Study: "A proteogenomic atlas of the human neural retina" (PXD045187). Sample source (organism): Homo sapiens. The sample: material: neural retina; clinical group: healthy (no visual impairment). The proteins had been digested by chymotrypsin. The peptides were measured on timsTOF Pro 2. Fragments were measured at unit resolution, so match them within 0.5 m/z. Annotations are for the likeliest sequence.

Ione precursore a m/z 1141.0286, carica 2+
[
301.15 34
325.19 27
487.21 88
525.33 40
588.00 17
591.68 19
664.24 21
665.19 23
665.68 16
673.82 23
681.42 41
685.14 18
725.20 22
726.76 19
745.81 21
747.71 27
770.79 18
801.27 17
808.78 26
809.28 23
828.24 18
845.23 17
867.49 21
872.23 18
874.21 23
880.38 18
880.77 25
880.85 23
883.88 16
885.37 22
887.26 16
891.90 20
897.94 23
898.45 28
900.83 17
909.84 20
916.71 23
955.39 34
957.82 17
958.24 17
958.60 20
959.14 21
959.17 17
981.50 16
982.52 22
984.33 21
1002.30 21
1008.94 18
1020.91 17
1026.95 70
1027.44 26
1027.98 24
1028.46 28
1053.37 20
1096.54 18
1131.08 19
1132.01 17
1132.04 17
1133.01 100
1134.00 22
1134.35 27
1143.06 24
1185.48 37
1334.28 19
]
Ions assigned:
1133.01 precursor-NH3^2+
487.21 b5
1026.95 b18^2+
681.42 y6
525.33 y5
1185.48 b11
301.15 b3
955.39 b9
897.94 y15^2+
867.49 y7
1096.54 y9
981.50 y8
Call: NGEGEPEELMVDNWRPAQPL (0.90)
Monoisotopic mass: 2280.0481 Da
Mass error: -2.4 ppm
Cleavages seen: 9 of 19
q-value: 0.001
Measured neutral mass: 2280.043 Da
Order not fixed by the main ion series: N1-E3, G4-E5, P6-L9, M10-V11, P16-Q18, P19-L20